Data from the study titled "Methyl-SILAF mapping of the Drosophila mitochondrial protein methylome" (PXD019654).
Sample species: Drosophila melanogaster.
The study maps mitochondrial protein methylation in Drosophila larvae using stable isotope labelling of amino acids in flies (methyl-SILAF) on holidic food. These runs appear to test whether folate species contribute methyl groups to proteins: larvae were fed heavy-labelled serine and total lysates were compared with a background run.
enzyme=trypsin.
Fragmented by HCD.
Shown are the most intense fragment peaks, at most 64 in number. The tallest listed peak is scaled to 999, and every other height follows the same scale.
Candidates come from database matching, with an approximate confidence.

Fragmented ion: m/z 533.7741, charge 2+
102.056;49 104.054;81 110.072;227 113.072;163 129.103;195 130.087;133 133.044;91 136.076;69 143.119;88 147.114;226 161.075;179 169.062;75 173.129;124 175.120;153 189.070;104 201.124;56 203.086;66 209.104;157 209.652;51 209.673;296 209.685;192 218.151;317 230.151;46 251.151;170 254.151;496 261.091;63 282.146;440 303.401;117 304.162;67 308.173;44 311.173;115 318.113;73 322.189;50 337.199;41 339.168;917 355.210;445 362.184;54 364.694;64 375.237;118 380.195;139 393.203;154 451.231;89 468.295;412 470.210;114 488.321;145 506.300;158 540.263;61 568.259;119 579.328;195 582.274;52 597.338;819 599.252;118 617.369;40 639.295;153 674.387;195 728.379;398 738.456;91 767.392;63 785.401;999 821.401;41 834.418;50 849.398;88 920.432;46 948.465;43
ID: (pyro)-QGIGMELHAK
Certainty: 99%
PTMs: cyclisation to pyroglutamate on the N-terminus | Elemental formula: C46H75N13O14S | Theoretical neutral mass: 1065.5277 Da | Precursor error: +5.6 ppm | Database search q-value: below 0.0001
Peak annotations:
ion	m/z
y_7	785.401
b_4	339.168
y_5	597.338
a_3	254.151
y_3	355.210
b_3	282.146
y_4	468.295
y_6	728.379
y_2	218.151
imm. H	110.072
y_1	147.114
y_1-H2O	129.103
y_5-H2O	579.328
internal GM-CO	161.075
internal HA	209.104
y_7(2+)	393.203
internal ELH	380.195
y_1-NH3	130.087
b_6	599.252
a_4	311.173
b_5	470.210
internal GM	189.070
internal ELHA	451.231
b_8	849.398
imm. M	104.054
b_2	169.062
internal GME	318.113
y_6(2+)	364.694
y_7-H2O	767.392
internal ME	261.091
y_2-NH3	201.124
internal ELH-H2O	362.184
internal LHA	322.189
imm. E	102.056
b_9	920.432
a_8	821.401
y_3-H2O	337.199
Probable second peptide in the scan: LHGIQTGGC(cam)GEISIR, 3+, precursor 533.28. Ions: y_1 175.120, b_2 251.151, b_3 308.173, y_3 375.237, y_4 488.321, y_5 617.369, y_6 674.387, y_7 834.418, y_9 948.465